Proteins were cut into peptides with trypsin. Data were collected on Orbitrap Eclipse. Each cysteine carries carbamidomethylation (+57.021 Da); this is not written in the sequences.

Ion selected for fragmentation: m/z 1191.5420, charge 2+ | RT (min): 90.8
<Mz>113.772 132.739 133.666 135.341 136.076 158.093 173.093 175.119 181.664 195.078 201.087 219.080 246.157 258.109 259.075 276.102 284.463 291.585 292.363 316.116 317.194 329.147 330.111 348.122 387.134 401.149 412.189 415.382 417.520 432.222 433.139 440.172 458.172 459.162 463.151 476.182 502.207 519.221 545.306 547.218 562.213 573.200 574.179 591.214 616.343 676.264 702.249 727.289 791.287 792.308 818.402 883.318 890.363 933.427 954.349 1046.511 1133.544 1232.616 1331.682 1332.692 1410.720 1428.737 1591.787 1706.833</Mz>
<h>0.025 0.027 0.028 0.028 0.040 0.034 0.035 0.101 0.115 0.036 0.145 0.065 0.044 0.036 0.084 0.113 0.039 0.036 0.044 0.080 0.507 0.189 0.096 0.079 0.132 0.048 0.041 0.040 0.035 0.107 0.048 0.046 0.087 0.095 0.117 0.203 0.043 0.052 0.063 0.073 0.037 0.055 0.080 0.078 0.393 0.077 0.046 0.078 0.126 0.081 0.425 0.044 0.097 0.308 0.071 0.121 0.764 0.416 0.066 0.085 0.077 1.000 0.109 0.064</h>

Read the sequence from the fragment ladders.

The precursor ion at m/z 1191.5420 carries charge 2+, so its neutral mass is 2381.069 Da.

y series, C-terminal residue first, counted from water plus a proton (19.018):
y1 175.119: +156.101 = R
y2 246.157: +71.038 = A
y3 317.194: +71.037 = A
y4 432.222: +115.028 = D
y5 545.306: +113.084 = L/I
y6 616.343: +71.037 = A
y8 818.402: +202.059 = a gap that could be A + M, or D + S
y9 933.427: +115.025 = D
y10 1046.511: +113.084 = L/I
y11 1133.544: +87.033 = S
y12 1232.616: +99.072 = V
y13 1331.682: +99.066 = V
y14 1428.737: +97.055 = P
y15 1591.787: +163.050 = Y
y16 1706.833: +115.046 = D
From the final y ion to the full peptide (MH+): 675.24 = residues not identified by this step

The b ladder begins at 1.007 (a proton) and is read from the N-terminus:
b2 201.087: +200.080 = a gap that could be A + E
b3 329.147: +128.060 = Q
b4 476.182: +147.035 = M(+15.99)
b5 547.218: +71.036 = A
b6 676.264: +129.046 = E
b7 791.287: +115.023 = D
b8 954.349: +163.062 = Y

Reading, N- to C-terminus: <gap 200.080>QM(+15.99)AEDYPVVSLD<gap 202.059>ALDAAR (unresolved stretches are given as masses). L = Leu or Ile.

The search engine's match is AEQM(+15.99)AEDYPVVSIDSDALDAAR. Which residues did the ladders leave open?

The gap of 200.080 is AE, calculated 200.080.
The gap of 202.059 is SD, calculated 202.059.
The whole peptide comes to 2381.069 Da, against 2381.069 measured.

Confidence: 99%
Peak identities: 1428.74 = y14 | 1133.54 = y11 | 317.19 = y3 | 818.40 = y8 | 1232.62 = y12 | 616.34 = y6 | 933.43 = y9 | 476.18 = b4 | 329.15 = b3 | 201.09 = b2 | 791.29 = b7 | 1046.51 = y10 | 463.15 = internal M(+15.99)AED | 276.10 = internal QM(+15.99) | 1591.79 = y15 | 432.22 = y4 | 175.12 = y1 | 330.11 = internal M(+15.99)AE-H2O | 458.17 = b4-H2O | 1332.69 = y13 isotope | 316.12 = internal AED | 348.12 = internal M(+15.99)AE | 727.29 = b7-CH4SO | 1410.72 = y14-H2O | 676.26 = b6 | 547.22 = b5 | 954.35 = b8 | 1331.68 = y13 | 219.08 = internal M(+15.99)A | 1706.83 = y16 | 545.31 = y5 | 519.22 = a5 | 246.16 = y2 | 136.08 = imm Y | 258.11 = internal EQ | 173.09 = a2 | 158.09 = y1-NH3